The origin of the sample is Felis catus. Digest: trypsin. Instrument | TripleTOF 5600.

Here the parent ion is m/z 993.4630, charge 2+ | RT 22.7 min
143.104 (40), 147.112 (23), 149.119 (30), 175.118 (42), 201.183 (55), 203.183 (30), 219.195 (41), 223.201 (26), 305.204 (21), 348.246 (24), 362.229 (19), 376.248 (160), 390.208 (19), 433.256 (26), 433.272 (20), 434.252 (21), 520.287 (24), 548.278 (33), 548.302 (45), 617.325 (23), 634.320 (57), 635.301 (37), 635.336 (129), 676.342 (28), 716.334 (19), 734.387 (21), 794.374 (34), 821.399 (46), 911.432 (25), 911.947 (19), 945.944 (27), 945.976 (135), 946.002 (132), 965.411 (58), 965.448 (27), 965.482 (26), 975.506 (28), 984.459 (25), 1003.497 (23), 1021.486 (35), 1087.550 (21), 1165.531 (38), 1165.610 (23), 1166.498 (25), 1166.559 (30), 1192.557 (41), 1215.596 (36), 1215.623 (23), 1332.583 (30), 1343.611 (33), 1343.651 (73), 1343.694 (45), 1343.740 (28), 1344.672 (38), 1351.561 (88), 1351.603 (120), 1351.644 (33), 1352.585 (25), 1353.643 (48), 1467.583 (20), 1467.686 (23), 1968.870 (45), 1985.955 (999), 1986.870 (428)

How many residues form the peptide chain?
It has 16 residues.

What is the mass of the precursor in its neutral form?
1984.911 Da, i.e. (m/z − 1.00728) × 2.

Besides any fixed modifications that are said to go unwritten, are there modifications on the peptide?
Yes, the peptide carries an iTRAQ 8-plex tag on the N-terminus and carbamidomethylation on C11.

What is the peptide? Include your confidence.
(+304.21)-AGSDGESIGNC(+57.02)PFSQR, 0.99

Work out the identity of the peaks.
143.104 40 unknown
147.112 23 unknown
149.119 30 unknown
175.118 42 y1
201.183 55 unknown
203.183 30 unknown
219.195 41 unknown
223.201 26 unknown
305.204 21 unknown
348.246 24 unknown
362.229 19 unknown
376.248 160 b1
390.208 19 y3
433.256 26 unknown
433.272 20 b2
434.252 21 unknown
520.287 24 unknown
548.278 33 unknown
548.302 45 unknown
617.325 23 b4-H2O
634.320 57 y5
635.301 37 unknown
635.336 129 b4
676.342 28 unknown
716.334 19 unknown
734.387 21 unknown
794.374 34 y6
821.399 46 b6
911.432 25 unknown
911.947 19 unknown
945.944 27 unknown
945.976 135 unknown
946.002 132 unknown
965.411 58 y8
965.448 27 unknown
965.482 26 unknown
975.506 28 unknown
984.459 25 precursor-H2O^2
1003.497 23 b8-H2O
1021.486 35 unknown
1087.550 21 unknown
1165.531 38 y10
1165.610 23 unknown
1166.498 25 unknown
1166.559 30 unknown
1192.557 41 b10
1215.596 36 unknown
1215.623 23 unknown
1332.583 30 unknown
1343.611 33 unknown
1343.651 73 unknown
1343.694 45 unknown
1343.740 28 unknown
1344.672 38 unknown
1351.561 88 unknown
1351.603 120 y12
1351.644 33 unknown
1352.585 25 b11
1353.643 48 unknown
1467.583 20 unknown
1467.686 23 unknown
1968.870 45 unknown
1985.955 999 unknown
1986.870 428 unknown

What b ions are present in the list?
b1, b2, b4, b6, b10 and b11.

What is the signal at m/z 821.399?
The ion b6 accounts for m/z 821.399: the first 6 residues (AGSDGE), charge 1+.

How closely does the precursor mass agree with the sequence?
Computed m/z 993.4681, giving -5.1 ppm error.

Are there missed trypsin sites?
No.